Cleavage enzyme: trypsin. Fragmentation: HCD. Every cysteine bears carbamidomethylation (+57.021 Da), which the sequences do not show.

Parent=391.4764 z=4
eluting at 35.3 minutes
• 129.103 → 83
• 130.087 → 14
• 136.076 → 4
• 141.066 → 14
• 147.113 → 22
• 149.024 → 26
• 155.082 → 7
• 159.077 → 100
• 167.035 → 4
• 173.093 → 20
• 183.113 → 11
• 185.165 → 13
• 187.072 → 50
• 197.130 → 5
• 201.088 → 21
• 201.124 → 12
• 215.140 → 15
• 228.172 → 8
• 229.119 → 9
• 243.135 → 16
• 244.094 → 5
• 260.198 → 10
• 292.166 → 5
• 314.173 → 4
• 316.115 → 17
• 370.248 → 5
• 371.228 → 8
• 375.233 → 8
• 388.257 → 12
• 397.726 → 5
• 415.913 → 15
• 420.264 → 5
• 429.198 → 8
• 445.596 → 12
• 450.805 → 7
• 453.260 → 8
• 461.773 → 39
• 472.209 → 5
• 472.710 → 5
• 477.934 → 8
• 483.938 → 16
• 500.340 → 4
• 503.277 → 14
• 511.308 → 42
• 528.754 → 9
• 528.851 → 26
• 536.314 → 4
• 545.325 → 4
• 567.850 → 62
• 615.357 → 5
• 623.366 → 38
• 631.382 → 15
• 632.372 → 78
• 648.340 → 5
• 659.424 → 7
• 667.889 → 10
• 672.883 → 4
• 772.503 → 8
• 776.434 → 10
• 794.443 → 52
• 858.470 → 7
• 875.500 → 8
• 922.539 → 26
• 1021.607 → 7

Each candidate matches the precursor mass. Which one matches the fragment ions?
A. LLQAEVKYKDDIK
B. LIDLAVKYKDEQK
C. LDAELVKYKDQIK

The answer is C.

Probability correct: 0.99
Fragment ions: {"y_1-H2O": 129.103, "y_1-NH3": 130.087, "imm. Y": 136.076, "y_1": 147.113, "int DA-CO": 159.077, "int AE-CO": 173.093, "int DA": 187.072, "int AE": 201.088, "a_2": 201.124, "int EL-CO": 215.140, "int VK": 228.172, "b_2": 229.119, "int EL": 243.135, "int DQ": 244.094, "y_2": 260.198, "int KY": 292.166, "int AEL": 314.173, "int DAE": 316.115, "y_3-H2O": 370.248, "y_3-NH3": 371.228, "y_3": 388.257, "y_6 2+": 397.726, "int KYK": 420.264, "b_4": 429.198, "y_11 3+": 445.596, "y_7-NH3 2+": 453.260, "y_7 2+": 461.773, "y_12 3+": 483.938, "y_8 2+": 511.308, "y_9 2+": 567.850, "y_10-H2O 2+": 623.366, "y_5": 631.382, "y_10 2+": 632.372, "y_11 2+": 667.889, "y_6-H2O": 776.434, "y_6": 794.443, "y_7": 922.539, "y_8": 1021.607}